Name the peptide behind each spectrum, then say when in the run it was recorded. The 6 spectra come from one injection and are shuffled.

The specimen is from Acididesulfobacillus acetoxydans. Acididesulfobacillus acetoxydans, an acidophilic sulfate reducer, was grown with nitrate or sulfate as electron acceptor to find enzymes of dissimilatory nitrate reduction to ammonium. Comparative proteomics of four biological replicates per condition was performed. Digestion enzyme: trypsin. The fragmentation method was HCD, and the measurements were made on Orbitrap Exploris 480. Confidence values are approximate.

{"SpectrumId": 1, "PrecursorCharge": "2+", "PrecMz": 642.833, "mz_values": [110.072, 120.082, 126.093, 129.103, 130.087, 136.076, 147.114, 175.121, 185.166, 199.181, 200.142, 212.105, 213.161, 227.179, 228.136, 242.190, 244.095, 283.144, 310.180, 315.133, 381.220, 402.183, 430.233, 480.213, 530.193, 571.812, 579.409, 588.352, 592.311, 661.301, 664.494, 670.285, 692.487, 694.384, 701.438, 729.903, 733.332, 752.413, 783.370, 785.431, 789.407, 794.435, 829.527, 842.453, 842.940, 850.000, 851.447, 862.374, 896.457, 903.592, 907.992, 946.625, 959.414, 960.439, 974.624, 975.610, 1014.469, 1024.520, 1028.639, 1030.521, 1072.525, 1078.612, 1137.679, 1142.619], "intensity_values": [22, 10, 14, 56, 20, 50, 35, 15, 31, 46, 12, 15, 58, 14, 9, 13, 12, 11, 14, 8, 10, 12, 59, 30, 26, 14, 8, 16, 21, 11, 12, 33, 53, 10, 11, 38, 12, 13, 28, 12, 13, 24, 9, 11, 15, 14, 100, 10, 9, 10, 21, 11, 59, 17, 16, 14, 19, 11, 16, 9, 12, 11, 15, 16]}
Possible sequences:
- VILPEGMDPGEK: high, 99%
Assignments:
147.114 → y1
430.233 → y4
862.374 → y8
959.414 → y9
480.213 → y9++
213.161 → b2
129.103 → y1-H2O
130.087 → y1-NH3
185.166 → a2
530.193 → PEGMD internal
Likely also present: RVLPILPNAYK [z=2] - y2 310.180, y5 592.311, b6 692.487, b9 974.624, b10 1137.679
Elution time: 22.6 minutes

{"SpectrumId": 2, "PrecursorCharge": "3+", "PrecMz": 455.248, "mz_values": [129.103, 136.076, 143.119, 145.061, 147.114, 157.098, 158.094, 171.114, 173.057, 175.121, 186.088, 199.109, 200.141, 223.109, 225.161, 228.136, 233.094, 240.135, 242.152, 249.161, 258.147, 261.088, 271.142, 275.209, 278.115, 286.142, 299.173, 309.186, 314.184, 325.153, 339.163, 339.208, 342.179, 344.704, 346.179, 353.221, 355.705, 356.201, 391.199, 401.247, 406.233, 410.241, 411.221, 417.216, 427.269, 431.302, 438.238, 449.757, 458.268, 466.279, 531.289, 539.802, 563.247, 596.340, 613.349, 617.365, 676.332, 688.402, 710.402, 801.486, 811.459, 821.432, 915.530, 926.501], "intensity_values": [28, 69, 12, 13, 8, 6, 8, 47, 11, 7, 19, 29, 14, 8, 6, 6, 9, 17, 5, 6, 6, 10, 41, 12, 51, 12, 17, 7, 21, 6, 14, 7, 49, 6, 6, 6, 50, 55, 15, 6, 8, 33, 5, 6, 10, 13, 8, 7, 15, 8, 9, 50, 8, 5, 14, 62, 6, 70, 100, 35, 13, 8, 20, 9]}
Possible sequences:
- DGIYNLAGEGVKK: high, 99%
Assignments:
147.114 → y1
275.209 → y2
431.302 → y4
617.365 → y6
309.186 → y6++
688.402 → y7
344.704 → y7++
801.486 → y8
401.247 → y8++
915.530 → y9
458.268 → y9++
539.802 → y10++
596.340 → y11++
173.057 → b2
286.142 → b3
563.247 → b5
676.332 → b6
129.103 → y1-H2O
449.757 → y9-NH3++
531.289 → y10-NH3++
145.061 → a2
258.147 → a3
242.152 → LAG internal
299.173 → NLA internal
391.199 → IYN internal
136.076 → immonium Y
Elution time: 18.3 minutes

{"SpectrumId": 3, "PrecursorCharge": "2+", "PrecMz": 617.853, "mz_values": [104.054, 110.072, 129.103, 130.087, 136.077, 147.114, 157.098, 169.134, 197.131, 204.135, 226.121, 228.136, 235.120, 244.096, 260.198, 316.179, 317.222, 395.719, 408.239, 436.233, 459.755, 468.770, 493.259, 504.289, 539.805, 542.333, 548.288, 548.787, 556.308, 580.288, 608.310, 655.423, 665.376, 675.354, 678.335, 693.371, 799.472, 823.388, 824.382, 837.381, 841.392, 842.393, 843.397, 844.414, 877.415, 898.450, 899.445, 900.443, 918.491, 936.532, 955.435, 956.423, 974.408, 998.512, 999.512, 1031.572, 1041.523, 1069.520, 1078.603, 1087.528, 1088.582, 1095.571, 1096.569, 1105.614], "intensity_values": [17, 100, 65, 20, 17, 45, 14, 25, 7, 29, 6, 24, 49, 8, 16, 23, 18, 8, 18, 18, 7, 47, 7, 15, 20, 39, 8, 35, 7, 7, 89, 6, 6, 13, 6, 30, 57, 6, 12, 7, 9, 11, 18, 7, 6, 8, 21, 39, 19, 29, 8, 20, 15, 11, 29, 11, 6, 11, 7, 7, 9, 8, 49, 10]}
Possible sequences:
- GVAAHGSLPQLGK: high, 99%
Assignments:
147.114 → y1
204.135 → y2
317.222 → y3
542.333 → y5
655.423 → y6
799.472 → y8
936.532 → y9
468.770 → y9++
504.289 → y10++
1078.603 → y11
539.805 → y11++
157.098 → b2
228.136 → b3
436.233 → b5
493.259 → b6
580.288 → b7
693.371 → b8
395.719 → b9++
918.491 → b10
1031.572 → b11
1088.582 → b12
130.087 → y1-NH3
129.103 → a2
408.239 → a5
665.376 → a8
226.121 → PQ internal
110.072 → immonium H
Elution time: 13.1 minutes

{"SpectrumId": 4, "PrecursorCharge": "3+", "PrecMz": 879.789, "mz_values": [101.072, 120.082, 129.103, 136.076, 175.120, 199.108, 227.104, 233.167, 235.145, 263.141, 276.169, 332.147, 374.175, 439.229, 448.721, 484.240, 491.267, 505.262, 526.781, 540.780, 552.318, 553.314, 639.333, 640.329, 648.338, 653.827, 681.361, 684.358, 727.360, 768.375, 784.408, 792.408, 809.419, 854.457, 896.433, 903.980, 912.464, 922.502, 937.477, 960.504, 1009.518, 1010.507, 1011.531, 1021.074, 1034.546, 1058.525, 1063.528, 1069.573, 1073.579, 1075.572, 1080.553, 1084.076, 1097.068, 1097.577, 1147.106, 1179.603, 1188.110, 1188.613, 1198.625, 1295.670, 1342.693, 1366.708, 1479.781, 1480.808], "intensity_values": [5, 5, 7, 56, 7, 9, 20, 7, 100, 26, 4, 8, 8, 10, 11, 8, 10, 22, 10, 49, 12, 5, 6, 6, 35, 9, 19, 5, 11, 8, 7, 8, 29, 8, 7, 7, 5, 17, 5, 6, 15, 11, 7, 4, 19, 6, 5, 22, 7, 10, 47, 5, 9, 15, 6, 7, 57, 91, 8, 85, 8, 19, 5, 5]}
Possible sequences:
- YVPEKFHEQLAPEFLQELYTR: high, 99%
Assignments:
175.120 → y1
276.169 → y2
439.229 → y3
552.318 → y4
681.361 → y5
809.419 → y6
922.502 → y7
1069.573 → y8
1198.625 → y9
1295.670 → y10
648.338 → y10++
1366.708 → y11
1479.781 → y12
937.477 → y15++
1188.110 → y19++
792.408 → y19+++
263.141 → b2
1342.693 → b11
526.781 → y8-NH3++
639.333 → y10-H2O++
1179.603 → y19-NH3++
235.145 → a2
199.108 → PE-CO internal
227.104 → PE internal
374.175 → PEF internal
768.375 → PEKFHE internal
101.072 → immonium Q
120.082 → immonium F
136.076 → immonium Y
1188.613 → y19++ iso1
Elution time: 34.6 minutes

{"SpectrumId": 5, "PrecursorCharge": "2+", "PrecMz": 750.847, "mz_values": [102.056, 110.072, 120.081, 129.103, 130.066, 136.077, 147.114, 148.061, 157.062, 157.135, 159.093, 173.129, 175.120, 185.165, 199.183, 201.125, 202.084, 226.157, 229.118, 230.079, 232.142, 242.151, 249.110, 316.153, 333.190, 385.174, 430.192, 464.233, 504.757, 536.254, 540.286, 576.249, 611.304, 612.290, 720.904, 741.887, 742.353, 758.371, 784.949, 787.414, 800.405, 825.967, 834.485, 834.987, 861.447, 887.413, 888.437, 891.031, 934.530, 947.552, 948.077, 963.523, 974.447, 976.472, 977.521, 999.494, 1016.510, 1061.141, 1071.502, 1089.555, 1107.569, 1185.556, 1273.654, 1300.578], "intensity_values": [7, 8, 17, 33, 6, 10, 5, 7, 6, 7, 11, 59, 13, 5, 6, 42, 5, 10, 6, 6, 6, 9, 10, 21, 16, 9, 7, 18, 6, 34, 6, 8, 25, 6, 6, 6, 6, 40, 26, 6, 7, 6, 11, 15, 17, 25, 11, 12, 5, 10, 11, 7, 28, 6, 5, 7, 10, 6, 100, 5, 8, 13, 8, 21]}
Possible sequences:
- SLDNPSEFFMTGR: high, 99%
Assignments:
175.120 → y1
232.142 → y2
333.190 → y3
464.233 → y4
611.304 → y5
758.371 → y6
887.413 → y7
974.447 → y8
1071.502 → y9
536.254 → y9++
1185.556 → y10
1300.578 → y11
201.125 → b2
316.153 → b3
430.192 → b4
173.129 → a2
202.084 → DN-CO internal
229.118 → LD internal
230.079 → DN internal
102.056 → immonium E
120.081 → immonium F
Elution time: 32.6 minutes

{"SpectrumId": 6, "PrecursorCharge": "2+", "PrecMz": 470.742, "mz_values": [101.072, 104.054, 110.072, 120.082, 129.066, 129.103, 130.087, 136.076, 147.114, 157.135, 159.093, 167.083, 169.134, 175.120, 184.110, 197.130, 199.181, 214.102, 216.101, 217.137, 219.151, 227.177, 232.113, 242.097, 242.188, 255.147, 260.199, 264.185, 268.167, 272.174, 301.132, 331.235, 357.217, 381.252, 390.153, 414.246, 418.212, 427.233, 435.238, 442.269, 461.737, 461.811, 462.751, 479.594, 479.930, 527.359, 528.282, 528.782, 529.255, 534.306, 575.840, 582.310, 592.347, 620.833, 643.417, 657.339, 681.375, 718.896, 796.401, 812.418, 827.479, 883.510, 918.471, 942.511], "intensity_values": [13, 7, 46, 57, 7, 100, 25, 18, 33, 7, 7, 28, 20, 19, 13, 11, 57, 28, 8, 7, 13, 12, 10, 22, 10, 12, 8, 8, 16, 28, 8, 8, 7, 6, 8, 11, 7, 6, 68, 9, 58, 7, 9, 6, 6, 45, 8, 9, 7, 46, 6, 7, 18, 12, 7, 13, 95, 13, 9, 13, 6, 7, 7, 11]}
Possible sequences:
- QMFVYPR: high, 99%
Assignments:
175.120 → y1
272.174 → y2
435.238 → y3
534.306 → y4
681.375 → y5
812.418 → y6
255.147 → y2-NH3
418.212 → y3-NH3
242.097 → b2-H2O
390.153 → b3-NH3
101.072 → a1
232.113 → a2
461.737 → precursor-H2O++
104.054 → immonium M
120.082 → immonium F
136.076 → immonium Y
Likely also present: LLKLDYHPVAIK [z=3] - y1 147.114, b2 227.177, y2 260.199, y3 331.235, y5 527.359, y7 827.479, b7 883.510, y8 942.511
Elution time: 21.6 minutes